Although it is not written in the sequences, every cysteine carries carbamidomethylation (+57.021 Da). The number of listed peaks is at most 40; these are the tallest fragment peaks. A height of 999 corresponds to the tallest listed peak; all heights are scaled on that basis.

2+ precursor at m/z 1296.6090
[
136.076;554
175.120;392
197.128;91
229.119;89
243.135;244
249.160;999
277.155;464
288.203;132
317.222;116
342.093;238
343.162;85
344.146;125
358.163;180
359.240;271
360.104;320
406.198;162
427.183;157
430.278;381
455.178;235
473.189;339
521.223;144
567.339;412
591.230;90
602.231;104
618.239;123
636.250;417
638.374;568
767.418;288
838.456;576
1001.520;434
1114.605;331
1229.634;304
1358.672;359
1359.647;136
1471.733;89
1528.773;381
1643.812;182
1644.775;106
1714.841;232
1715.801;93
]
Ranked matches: {"YIEDDLEADGLEDLYAEAHAAIR": "99%"}
Formula: C113H170N28O42 | Monoisotopic mass: 2591.2027 Da | Mass error: +0.3 ppm | Bond coverage: 19 of 22 | Order not fixed by the main ion series: Y1-I2, L6-E7, G10-L11
Ions assigned: immonium Y = 136.076; y1 = 175.120; internal DL = 229.119; internal IE = 243.135; a2 = 249.160; b2 = 277.155; y2 = 288.203; internal EDD-H2O = 342.093; internal DDL = 344.146; internal IED = 358.163; y3 = 359.240; internal EDD = 360.104; b3 = 406.198; y4 = 430.278; internal IEDD = 473.189; b4 = 521.223; y5 = 567.339; b5-H2O = 618.239; b5 = 636.250; y6 = 638.374; y7 = 767.418; y8 = 838.456; y9 = 1001.520; y10 = 1114.605; y11 = 1229.634; y12 = 1358.672; y14 = 1528.773; y15 = 1643.812; y16 = 1714.841

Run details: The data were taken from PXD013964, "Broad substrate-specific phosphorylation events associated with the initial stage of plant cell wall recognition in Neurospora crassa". The specimen is from Neurospora crassa. Sample conditions: strain: FGSC 2489; genotype: wild type; medium: Vogel's salts, pre-grown on 2% sucrose; treatment: D-xylose; dose: 2 mM; time: 2 minute. The digest was prepared with trypsin. Measurements were performed with Q Exactive as the instrument.